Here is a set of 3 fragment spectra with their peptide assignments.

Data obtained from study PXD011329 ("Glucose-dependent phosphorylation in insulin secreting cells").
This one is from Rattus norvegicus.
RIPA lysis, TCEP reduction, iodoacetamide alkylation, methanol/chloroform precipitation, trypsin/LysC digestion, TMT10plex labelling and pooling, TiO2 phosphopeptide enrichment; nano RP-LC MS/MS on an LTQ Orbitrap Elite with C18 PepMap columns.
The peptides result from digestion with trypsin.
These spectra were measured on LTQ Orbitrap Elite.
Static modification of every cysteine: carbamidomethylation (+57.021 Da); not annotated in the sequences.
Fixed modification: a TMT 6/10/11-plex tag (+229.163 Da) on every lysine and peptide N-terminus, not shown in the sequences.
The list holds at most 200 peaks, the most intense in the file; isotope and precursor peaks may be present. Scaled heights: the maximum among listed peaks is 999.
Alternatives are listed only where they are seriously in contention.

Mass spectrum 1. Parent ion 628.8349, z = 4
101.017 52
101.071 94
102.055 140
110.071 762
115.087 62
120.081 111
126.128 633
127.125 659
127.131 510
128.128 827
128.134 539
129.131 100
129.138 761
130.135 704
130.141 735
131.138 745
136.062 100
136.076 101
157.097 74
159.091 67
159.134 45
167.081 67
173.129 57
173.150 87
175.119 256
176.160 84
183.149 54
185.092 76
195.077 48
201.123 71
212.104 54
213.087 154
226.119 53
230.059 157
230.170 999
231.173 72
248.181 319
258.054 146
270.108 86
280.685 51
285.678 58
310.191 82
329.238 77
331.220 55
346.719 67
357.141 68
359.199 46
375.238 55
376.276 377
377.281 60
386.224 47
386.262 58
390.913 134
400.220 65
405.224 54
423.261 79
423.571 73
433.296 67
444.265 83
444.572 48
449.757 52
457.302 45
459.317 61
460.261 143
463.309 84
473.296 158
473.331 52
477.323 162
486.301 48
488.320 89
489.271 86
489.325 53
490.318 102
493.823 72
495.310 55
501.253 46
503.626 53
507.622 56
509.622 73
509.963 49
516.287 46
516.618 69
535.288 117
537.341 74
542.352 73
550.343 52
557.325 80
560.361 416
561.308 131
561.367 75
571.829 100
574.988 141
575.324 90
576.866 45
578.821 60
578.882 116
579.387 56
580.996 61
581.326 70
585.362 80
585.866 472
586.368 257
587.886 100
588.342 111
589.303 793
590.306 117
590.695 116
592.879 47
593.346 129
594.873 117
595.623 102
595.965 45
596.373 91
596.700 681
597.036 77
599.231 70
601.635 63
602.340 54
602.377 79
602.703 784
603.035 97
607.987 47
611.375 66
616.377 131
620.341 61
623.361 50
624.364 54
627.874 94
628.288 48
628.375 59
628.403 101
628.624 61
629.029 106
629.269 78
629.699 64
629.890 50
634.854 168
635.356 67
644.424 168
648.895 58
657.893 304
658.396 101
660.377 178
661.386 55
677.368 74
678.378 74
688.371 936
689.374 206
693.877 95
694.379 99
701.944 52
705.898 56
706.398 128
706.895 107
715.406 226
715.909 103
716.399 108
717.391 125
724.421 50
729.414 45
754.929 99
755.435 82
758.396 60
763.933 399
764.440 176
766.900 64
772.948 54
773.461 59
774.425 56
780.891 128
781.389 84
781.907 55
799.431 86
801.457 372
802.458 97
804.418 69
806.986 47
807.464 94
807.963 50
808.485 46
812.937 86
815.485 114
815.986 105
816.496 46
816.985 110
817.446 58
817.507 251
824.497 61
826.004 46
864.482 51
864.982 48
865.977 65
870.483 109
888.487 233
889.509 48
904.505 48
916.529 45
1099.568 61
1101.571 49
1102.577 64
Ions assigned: 376.276 y1 +K, 463.309 y2 +S, 560.361 y3 +P, 280.685 y3^2+, 634.854 y7^2+, 423.571 y7^3+, 331.220 b1 +T, 460.261 b2 +E, 589.303 b3 +E, 688.371 b4 +V, 801.457 b5 +L, 888.487 b6 +S, 542.352 y3-H2O, 493.823 y5-H3PO4^2+, 537.341 y6-H3PO4^2+, 585.866 y7-H3PO4^2+, 657.893 y9-H3PO4^2+, 715.406 y10-H3PO4^2+, 763.933 y11-H3PO4^2+, 870.483 b6-H2O, 561.308 a3, 660.377 a4, 773.461 a5, 270.108 int. PDG, 357.141 int. SPDG, 102.055 imm E, 230.170 intact tag, 126.128 tag reporter, 127.125 tag reporter, 127.131 tag reporter, 128.128 tag reporter, 128.134 tag reporter, 129.131 tag reporter, 129.138 tag reporter, 130.135 tag reporter, 130.141 tag reporter, 131.138 tag reporter, 231.173 intact tag iso1, 377.281 y1 iso1, 561.367 y3 iso1, 586.368 y7-H3PO4^2+ iso1, 590.306 b3 iso1, 635.356 y7^2+ iso1, 658.396 y9-H3PO4^2+ iso1, 689.374 b4 iso1, 715.909 y10-H3PO4^2+ iso1, 764.440 y11-H3PO4^2+ iso1, 802.458 b5 iso1
Best hit: TEEVLSPDGSPSKS(ph)PSK, probability 98%
Species: Rattus norvegicus

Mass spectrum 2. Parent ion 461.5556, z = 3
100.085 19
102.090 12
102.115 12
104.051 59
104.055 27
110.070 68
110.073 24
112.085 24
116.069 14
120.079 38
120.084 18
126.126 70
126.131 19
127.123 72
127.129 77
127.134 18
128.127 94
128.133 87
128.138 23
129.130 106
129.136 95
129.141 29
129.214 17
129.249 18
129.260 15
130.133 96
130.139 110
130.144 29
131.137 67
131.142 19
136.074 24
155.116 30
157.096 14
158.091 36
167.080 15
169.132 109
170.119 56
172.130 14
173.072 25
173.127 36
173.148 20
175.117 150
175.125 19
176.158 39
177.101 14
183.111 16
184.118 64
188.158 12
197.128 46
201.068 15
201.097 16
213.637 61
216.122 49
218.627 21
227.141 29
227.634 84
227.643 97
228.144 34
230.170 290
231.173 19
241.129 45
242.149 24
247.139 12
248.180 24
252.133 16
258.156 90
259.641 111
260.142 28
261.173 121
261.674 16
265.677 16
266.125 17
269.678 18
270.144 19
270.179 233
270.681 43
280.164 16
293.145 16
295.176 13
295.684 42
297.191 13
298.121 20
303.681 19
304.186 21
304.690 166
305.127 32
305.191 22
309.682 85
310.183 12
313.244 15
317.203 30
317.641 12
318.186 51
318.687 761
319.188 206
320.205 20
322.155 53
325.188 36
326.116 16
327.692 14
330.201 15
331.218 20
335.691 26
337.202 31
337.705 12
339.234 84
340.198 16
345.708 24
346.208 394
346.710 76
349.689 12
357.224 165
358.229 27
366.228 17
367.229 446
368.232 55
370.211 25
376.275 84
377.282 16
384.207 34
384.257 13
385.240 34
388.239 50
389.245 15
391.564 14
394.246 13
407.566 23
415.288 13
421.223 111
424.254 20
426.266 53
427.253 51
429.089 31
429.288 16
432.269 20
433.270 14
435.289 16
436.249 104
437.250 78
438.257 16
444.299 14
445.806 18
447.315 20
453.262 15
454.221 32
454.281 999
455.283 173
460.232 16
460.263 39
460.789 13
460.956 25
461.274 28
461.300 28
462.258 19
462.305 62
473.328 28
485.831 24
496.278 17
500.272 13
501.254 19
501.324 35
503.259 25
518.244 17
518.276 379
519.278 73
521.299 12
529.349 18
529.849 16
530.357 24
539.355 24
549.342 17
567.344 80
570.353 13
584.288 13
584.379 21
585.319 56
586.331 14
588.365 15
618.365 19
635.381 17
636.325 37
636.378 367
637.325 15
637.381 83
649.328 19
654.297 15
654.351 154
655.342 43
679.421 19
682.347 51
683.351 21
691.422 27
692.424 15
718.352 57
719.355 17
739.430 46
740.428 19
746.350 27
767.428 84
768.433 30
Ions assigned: 175.117 y1 +R, 322.155 y2 +M(ox), 421.223 y3 +V, 518.276 y4 +P, 259.641 y4^2+, 367.229 b1 +H, 184.118 b1^2+, 227.634 b2^2+ +S, 567.344 b3 +I, 158.091 y1-NH3, 258.156 y2-CH4SO, 305.127 y2-NH3, 357.224 y3-CH4SO, 454.281 y4-CH4SO, 501.254 y4-NH3, 227.643 y4-CH4SO^2+, 585.319 y5-CH4SO, 436.249 b2-H2O, 218.627 b2-H2O^2+, 318.687 b4-H3PO4^2+, 384.207 b5-H3PO4^2+, 339.234 a1, 426.266 a2, 539.355 a3, 104.051 imm M, 110.070 imm H, 112.085 imm R-NH3, 230.170 intact tag, 126.126 tag reporter, 126.131 tag reporter, 127.123 tag reporter, 127.129 tag reporter, 127.134 tag reporter, 128.127 tag reporter, 128.133 tag reporter, 128.138 tag reporter, 129.130 tag reporter, 129.136 tag reporter, 129.141 tag reporter, 130.133 tag reporter, 130.139 tag reporter, 130.144 tag reporter, 131.137 tag reporter, 131.142 tag reporter, 228.144 y4-CH4SO^2+ iso1, 231.173 intact tag iso1, 260.142 y4^2+ iso1, 319.188 b4-H3PO4^2+ iso1, 358.229 y3-CH4SO iso1, 368.232 b1 iso1, 455.283 y4-CH4SO iso1, 519.278 y4 iso1
Best hit: HSIS(ph)MPVM(ox)R, probability 98%
Species: Rattus norvegicus

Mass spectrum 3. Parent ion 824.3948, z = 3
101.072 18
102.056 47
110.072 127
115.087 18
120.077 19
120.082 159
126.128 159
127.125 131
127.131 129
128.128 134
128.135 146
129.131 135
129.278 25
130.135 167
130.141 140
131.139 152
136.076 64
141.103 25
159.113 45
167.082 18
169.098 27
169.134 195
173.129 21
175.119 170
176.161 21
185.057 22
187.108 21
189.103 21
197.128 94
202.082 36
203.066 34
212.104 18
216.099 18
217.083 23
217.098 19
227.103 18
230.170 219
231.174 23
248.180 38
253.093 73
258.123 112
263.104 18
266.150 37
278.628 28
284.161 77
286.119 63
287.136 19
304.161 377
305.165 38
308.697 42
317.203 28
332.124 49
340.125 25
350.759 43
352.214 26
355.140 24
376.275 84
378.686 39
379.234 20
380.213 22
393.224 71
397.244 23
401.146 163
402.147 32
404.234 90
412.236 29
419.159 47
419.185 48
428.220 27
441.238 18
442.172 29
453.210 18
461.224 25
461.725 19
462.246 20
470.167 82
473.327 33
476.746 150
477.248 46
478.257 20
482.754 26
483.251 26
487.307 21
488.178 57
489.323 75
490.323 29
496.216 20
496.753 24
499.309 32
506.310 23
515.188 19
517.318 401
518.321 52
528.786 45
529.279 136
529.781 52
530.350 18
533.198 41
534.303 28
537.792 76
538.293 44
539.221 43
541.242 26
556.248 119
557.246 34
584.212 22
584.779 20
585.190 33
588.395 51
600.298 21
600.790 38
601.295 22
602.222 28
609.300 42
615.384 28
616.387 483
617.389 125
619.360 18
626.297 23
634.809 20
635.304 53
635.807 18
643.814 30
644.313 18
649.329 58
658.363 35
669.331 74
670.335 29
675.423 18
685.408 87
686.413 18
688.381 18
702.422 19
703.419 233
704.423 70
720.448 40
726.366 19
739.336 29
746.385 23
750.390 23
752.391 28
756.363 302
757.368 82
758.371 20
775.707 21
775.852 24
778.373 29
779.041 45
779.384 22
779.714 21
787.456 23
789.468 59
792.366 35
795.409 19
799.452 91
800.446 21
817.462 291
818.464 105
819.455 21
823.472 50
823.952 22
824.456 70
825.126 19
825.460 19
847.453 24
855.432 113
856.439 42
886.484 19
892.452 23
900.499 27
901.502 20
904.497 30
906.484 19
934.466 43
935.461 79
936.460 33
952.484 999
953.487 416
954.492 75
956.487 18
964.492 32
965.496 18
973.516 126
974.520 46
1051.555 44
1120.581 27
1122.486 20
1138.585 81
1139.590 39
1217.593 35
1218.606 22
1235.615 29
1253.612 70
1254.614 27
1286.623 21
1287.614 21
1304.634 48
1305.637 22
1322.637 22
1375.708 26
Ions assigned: 175.119 y1 +R, 304.161 y2 +E, 419.185 y3 +D, 556.248 y4 +H, 278.628 y4^2+, 669.331 y5 +L, 756.363 y6 +S, 378.686 y6^2+, 855.432 y7 +V, 428.220 y7^2+, 952.484 y8 +P, 476.746 y8^2+, 1051.555 y9 +V, 1138.585 y10 +S, 1253.612 y11 +D, 317.203 b1 +S, 404.234 b2 +S, 517.318 b3 +I, 616.387 b4 +V, 703.419 b5 +S, 817.462 b6 +N, 904.497 b7 +S, 287.136 y2-NH3, 539.221 y4-NH3, 739.336 y6-NH3, 934.466 y8-H2O, 935.461 y8-NH3, 499.309 b3-H2O, 685.408 b5-H2O, 799.452 b6-H2O, 886.484 b7-H2O, 973.516 b8-H3PO4, 1120.581 b9-H3PO4, 1235.615 b10-H3PO4, 1322.637 b11-H3PO4, 489.323 a3, 588.395 a4, 675.423 a5, 789.468 a6, 159.113 int. VS-CO, 169.098 int. VS-H2O, 169.134 int. VP-CO, 185.057 int. DS-H2O, 187.108 int. VS, 197.128 int. VP, 202.082 int. SN, 203.066 int. DS, 253.093 int. HD, 263.104 int. FD, 266.150 int. SVP-H2O, 284.161 int. SVP, 397.244 int. PVSL, 453.210 int. SLHD, 534.303 int. PVSLH, 649.329 int. PVSLHD, 102.056 imm E, 110.072 imm H, 120.082 imm F, 230.170 intact tag, 126.128 tag reporter, 127.125 tag reporter, 127.131 tag reporter, 128.128 tag reporter, 128.135 tag reporter, 129.131 tag reporter, 130.135 tag reporter, 130.141 tag reporter, 131.139 tag reporter, 231.174 intact tag iso1, 305.165 y2 iso1, 477.248 y8^2+ iso1, 490.323 a3 iso1, 518.321 b3 iso1, 557.246 y4 iso1, 617.389 b4 iso1, 670.335 y5 iso1, 686.413 b5-H2O iso1, 704.423 b5 iso1, 757.368 y6 iso1, 758.371 y6 iso2, 818.464 b6 iso1, 856.439 y7 iso1, 936.460 y8-NH3 iso1, 953.487 y8 iso1, 954.492 y8 iso2, 974.520 b8-H3PO4 iso1, 1139.590 y10 iso1, 1254.614 y11 iso1
Best hit: SSIVSNSS(ph)FDSVPVSLHDER, probability 95%
Species: Rattus norvegicus